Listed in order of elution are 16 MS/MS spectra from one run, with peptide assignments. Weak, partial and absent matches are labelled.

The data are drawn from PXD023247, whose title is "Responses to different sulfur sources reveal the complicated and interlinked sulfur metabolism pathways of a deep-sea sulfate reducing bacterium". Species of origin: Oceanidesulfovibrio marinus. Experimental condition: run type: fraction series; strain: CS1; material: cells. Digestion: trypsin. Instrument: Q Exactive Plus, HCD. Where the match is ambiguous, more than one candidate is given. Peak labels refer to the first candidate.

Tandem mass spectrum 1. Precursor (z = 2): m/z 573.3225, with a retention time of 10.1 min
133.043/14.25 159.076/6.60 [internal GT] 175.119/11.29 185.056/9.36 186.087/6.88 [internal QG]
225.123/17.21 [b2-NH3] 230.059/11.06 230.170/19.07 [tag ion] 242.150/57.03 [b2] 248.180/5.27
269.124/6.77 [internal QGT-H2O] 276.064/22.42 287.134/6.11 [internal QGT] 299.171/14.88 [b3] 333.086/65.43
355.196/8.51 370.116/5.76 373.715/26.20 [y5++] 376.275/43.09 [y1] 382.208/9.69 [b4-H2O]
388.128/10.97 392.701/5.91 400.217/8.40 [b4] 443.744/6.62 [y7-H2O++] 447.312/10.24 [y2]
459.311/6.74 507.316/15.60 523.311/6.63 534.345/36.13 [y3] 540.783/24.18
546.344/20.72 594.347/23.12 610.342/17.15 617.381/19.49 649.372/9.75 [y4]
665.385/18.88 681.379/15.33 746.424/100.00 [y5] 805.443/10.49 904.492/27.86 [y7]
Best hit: LQGTPDSAK[+229.1629] (confidence 0.99)
Error: +1.2 ppm
Cleavages seen: 7 of 8
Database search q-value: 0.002
Precursor neutral mass: 1144.630 Da
Order not shown by the fragments: L1-Q2

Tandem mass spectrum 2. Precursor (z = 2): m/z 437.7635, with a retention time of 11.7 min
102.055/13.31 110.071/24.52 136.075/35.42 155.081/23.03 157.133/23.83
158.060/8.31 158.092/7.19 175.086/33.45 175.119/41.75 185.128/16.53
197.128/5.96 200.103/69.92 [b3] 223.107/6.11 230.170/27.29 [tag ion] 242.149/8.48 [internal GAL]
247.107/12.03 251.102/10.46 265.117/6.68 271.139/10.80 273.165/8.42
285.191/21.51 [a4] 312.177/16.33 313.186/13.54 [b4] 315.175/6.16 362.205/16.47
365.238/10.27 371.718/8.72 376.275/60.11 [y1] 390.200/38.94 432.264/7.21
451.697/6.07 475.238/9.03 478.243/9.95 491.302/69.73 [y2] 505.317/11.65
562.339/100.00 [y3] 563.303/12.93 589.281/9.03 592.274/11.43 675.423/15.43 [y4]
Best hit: AGALADK[+229.1629] (confidence 0.95)
Error: +0.2 ppm
Cleavages seen: 4 of 6
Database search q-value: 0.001
Organism: Oceanidesulfovibrio marinus
Precursor neutral mass: 873.512 Da
Order not shown by the fragments: A1-A3

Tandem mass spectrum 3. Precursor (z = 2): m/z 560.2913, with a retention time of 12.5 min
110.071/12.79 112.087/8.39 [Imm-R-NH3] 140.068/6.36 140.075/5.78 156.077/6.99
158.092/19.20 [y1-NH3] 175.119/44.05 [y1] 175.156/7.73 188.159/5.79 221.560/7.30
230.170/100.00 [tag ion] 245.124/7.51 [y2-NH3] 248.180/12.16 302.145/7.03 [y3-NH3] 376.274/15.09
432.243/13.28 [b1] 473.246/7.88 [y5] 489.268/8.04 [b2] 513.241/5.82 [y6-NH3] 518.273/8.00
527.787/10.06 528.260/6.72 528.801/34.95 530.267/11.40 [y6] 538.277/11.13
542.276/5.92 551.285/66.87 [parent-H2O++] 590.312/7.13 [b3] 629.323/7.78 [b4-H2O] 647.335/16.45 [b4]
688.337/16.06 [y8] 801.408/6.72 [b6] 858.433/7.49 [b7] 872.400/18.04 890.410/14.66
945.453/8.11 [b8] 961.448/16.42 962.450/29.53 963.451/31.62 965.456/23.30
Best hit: [+229.1629]-W[+15.9949]GTGPGGSR (confidence 0.90)
Error: +0.8 ppm
Cleavages seen: 7 of 8
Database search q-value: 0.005
Organism: Oceanidesulfovibrio marinus
Precursor neutral mass: 1118.568 Da
Order not shown by the fragments: P5-G6

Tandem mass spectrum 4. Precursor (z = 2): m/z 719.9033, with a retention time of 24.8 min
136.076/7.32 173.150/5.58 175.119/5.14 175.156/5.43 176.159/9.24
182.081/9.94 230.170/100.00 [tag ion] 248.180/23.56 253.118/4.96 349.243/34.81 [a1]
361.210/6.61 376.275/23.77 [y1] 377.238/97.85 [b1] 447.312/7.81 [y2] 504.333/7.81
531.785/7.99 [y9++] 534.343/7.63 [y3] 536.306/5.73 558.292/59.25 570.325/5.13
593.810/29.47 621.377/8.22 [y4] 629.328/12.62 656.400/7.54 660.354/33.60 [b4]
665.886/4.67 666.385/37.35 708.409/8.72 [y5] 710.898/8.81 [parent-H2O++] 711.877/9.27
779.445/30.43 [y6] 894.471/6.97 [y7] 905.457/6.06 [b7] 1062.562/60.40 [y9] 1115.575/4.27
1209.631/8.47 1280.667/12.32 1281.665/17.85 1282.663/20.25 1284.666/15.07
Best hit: [+229.1629]-FPADASSSAK[+229.1629] (confidence 0.99)
Error: +3.5 ppm
Cleavages seen: 8 of 9
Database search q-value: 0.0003
Precursor neutral mass: 1437.792 Da
Order not shown by the fragments: P2-A3

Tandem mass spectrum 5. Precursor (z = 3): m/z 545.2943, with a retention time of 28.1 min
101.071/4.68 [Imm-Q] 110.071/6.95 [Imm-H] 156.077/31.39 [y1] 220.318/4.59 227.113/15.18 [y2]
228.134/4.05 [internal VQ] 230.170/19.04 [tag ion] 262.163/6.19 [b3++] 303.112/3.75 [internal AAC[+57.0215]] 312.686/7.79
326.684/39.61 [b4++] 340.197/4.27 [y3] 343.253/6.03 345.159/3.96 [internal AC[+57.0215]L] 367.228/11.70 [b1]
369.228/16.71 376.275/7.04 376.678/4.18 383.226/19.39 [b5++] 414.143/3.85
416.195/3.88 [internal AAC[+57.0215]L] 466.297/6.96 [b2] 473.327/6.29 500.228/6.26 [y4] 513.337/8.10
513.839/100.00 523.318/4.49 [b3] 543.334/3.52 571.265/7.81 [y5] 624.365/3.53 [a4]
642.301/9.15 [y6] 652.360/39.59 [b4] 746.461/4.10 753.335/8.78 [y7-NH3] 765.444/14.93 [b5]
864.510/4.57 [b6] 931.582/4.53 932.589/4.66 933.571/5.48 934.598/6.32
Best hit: [+229.1629]-HVGEIVQAAC[+57.0215]LAH (confidence 0.99)
Error: +0.1 ppm
Cleavages seen: 12 of 12
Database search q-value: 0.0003
Organism: Oceanidesulfovibrio marinus
Precursor neutral mass: 1632.861 Da
Order not shown by the fragments: none

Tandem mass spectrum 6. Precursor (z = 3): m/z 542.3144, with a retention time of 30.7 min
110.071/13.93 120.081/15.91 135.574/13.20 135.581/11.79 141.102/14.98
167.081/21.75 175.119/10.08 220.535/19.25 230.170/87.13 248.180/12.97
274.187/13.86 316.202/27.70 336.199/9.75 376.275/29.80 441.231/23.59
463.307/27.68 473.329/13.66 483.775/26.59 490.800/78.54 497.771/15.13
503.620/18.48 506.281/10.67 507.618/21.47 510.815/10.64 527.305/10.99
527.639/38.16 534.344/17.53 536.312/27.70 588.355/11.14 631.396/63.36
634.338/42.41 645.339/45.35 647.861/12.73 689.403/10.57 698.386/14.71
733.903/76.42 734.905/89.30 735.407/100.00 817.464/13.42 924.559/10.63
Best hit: unassigned
Precursor neutral mass: 1623.921 Da

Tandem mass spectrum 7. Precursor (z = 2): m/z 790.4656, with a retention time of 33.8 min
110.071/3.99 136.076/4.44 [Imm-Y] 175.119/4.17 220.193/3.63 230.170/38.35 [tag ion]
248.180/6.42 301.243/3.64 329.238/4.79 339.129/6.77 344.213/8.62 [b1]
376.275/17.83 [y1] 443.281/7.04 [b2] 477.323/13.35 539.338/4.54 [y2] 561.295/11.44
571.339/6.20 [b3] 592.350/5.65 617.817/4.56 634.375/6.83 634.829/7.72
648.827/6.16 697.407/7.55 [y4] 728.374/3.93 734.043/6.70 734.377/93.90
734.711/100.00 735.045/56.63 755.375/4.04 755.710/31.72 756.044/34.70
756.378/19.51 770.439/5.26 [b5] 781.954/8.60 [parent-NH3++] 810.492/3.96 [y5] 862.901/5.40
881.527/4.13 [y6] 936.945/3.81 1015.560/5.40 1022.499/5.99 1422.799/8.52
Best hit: [+229.1629]-NVQQALSAYK[+229.1629] (confidence 0.90)
Error: +2.0 ppm
Cleavages seen: 8 of 9
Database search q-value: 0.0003
Precursor neutral mass: 1578.917 Da
Order not shown by the fragments: S7-A8

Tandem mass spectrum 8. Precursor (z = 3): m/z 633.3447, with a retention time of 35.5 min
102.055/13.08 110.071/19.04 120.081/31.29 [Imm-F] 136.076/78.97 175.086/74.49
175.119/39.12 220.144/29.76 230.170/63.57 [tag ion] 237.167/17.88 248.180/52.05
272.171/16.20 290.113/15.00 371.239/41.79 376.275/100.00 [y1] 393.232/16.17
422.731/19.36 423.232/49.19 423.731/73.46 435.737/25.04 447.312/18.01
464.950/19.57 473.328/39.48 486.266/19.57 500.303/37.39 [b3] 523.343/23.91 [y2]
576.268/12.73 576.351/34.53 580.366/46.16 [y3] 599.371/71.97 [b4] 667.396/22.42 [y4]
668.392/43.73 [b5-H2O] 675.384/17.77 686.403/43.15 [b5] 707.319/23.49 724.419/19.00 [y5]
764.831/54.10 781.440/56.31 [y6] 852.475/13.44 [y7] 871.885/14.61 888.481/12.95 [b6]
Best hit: [+229.1629]-GNVVSW[+15.9949]ASAGGSGFK[+229.1629] (confidence 0.90)
Error: +1.2 ppm
Cleavages seen: 11 of 14
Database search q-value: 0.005
Organism: Oceanidesulfovibrio marinus
Precursor neutral mass: 1897.012 Da
Order not shown by the fragments: G1-V3, A7-S8

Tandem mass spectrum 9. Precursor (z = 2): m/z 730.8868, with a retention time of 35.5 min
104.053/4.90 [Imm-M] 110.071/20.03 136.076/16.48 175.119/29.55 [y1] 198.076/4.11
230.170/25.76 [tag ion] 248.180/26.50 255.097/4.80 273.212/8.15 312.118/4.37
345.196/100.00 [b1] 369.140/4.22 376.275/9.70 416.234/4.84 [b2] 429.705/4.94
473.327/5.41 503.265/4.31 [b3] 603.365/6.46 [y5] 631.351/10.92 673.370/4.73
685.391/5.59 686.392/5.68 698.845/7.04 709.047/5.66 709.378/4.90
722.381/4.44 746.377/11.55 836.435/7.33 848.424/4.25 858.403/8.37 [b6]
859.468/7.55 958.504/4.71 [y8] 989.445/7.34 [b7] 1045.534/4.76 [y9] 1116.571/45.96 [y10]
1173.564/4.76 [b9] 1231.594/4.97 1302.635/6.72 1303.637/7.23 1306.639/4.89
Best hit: [+229.1629]-N[+0.9840]ASPEEMIAIR (confidence 0.99)
Error: +3.2 ppm
Cleavages seen: 7 of 10
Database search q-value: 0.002
Precursor neutral mass: 1459.759 Da
Order not shown by the fragments: P4-E6, I8-A9

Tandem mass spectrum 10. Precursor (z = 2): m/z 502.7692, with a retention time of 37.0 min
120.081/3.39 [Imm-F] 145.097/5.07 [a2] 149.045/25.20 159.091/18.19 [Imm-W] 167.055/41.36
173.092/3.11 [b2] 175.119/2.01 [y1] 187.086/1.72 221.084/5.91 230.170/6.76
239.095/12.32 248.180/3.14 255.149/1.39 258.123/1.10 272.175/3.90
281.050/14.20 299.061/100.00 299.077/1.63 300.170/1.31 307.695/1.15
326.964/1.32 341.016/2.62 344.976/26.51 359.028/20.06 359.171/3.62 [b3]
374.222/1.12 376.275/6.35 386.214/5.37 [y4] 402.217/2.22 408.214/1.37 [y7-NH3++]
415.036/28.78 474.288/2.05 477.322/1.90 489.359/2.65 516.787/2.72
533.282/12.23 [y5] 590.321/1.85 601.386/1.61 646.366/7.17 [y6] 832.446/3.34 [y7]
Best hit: TAWLFGPGR (confidence 0.85)
Error: -0.1 ppm
Cleavages seen: 5 of 8
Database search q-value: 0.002
Organism: Oceanidesulfovibrio marinus
Precursor neutral mass: 1003.524 Da
Order not shown by the fragments: T1-A2, G6-G8

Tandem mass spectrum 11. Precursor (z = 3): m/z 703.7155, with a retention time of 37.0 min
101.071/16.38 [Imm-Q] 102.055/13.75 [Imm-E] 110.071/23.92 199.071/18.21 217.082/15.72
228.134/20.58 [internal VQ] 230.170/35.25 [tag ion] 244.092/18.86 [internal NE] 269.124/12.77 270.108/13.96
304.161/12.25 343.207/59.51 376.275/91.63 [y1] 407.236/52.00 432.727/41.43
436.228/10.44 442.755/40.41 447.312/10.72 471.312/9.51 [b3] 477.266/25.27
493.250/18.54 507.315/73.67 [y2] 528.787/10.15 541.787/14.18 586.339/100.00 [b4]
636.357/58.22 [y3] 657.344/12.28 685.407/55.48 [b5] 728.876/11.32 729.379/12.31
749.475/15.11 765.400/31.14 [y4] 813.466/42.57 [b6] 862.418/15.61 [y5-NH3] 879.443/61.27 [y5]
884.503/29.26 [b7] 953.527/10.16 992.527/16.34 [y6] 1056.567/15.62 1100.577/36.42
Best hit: [+229.1629]-GALDVQATEINEEMK[+229.1629] via the M+3 peak (confidence 0.99)
Cleavages seen: 11 of 14
Precursor neutral mass: 2108.125 Da (M+3 peak)
Order not shown by the fragments: G1-L3, T8-E9

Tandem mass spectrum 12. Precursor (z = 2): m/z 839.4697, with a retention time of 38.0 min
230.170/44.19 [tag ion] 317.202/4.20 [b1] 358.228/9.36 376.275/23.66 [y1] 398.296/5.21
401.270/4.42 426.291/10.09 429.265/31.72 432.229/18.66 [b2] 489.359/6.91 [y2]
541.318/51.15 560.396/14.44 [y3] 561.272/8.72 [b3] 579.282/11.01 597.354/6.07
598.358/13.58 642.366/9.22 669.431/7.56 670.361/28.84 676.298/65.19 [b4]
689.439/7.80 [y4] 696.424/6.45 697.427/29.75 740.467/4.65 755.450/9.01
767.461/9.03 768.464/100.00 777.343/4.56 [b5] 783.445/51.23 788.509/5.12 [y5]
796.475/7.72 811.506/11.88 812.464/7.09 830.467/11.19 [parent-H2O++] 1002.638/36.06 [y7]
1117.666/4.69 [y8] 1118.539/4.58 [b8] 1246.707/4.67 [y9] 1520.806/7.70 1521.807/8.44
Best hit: [+229.1629]-SDEN[+0.9840]TIVEALK[+229.1629] (confidence 0.99)
Error: +0.6 ppm
Cleavages seen: 10 of 10
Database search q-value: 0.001
Organism: Oceanidesulfovibrio marinus
Precursor neutral mass: 1676.925 Da
Order not shown by the fragments: none

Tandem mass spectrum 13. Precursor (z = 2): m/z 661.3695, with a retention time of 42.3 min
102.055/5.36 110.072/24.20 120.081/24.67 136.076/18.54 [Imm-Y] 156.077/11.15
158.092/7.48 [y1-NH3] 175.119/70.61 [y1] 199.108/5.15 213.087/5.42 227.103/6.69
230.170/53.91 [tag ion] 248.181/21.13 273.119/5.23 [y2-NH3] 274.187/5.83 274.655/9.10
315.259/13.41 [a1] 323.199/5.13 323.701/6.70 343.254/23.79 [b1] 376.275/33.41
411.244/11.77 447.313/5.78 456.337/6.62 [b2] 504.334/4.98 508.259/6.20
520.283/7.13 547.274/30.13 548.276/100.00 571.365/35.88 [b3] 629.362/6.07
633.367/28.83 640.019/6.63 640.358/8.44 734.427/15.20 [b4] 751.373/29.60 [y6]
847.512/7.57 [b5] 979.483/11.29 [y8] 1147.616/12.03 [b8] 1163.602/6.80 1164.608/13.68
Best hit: [+229.1629]-ILDYINADR (confidence 0.99)
Error: +0.3 ppm
Cleavages seen: 6 of 8
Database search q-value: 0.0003
Organism: Oceanidesulfovibrio marinus
Precursor neutral mass: 1320.724 Da
Order not shown by the fragments: N6-D8

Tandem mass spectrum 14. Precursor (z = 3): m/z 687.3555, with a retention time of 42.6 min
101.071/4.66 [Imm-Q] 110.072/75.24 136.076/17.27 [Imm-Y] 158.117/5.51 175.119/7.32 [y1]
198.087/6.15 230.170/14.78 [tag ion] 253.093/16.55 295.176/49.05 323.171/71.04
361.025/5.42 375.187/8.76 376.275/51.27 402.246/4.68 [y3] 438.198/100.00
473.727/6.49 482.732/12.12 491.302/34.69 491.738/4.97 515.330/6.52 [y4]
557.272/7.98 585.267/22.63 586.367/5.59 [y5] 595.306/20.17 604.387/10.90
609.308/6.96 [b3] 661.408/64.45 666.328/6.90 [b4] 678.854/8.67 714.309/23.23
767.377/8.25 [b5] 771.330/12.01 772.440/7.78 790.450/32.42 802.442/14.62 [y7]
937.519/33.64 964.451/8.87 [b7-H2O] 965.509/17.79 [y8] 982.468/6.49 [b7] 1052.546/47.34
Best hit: [+229.1629]-TYDGTQSLYDTALNLR (confidence 0.90)
Error: +1.1 ppm
Cleavages seen: 10 of 15
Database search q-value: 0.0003
Organism: Oceanidesulfovibrio marinus
Precursor neutral mass: 2059.045 Da
Order not shown by the fragments: T1-D3, Q6-S7, D10-T11, N14-L15

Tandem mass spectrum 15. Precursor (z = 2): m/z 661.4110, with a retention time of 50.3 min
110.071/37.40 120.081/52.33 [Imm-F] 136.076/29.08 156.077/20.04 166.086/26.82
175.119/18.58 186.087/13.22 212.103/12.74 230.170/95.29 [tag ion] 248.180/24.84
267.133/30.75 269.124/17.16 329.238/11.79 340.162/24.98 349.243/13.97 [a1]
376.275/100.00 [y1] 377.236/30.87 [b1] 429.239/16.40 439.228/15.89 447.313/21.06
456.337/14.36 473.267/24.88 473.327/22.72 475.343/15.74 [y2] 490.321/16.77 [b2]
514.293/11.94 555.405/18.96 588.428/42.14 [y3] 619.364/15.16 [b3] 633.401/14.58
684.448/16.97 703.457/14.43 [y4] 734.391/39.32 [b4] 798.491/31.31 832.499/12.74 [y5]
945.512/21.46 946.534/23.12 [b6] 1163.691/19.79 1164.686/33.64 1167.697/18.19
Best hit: [+229.1629]-FLEDLVK[+229.1629] (confidence 0.99)
Error: +1.2 ppm
Cleavages seen: 6 of 6
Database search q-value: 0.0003
Organism: Oceanidesulfovibrio marinus
Precursor neutral mass: 1320.807 Da
Order not shown by the fragments: none

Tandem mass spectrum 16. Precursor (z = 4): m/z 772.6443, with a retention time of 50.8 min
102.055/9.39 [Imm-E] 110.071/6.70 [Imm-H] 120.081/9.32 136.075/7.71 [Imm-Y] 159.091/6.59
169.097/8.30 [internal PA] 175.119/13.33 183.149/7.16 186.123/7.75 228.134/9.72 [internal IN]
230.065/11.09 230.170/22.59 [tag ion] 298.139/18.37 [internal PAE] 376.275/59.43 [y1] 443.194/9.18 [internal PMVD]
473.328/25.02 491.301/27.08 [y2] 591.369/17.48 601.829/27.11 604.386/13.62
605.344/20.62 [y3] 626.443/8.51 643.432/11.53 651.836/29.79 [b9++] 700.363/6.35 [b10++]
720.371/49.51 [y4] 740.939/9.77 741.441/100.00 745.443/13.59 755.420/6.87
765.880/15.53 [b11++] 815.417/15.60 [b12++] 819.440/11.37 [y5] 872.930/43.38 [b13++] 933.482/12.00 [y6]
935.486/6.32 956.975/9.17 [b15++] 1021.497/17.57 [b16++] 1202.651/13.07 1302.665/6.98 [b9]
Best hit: [+229.1629]-PLDYLGHYNPMVDPAEINVDNDK[+229.1629] (confidence 0.99)
Error: +1.8 ppm
Cleavages seen: 13 of 22
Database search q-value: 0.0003
Organism: Oceanidesulfovibrio marinus
Precursor neutral mass: 3086.548 Da
Order not shown by the fragments: P1-N9, P14-A15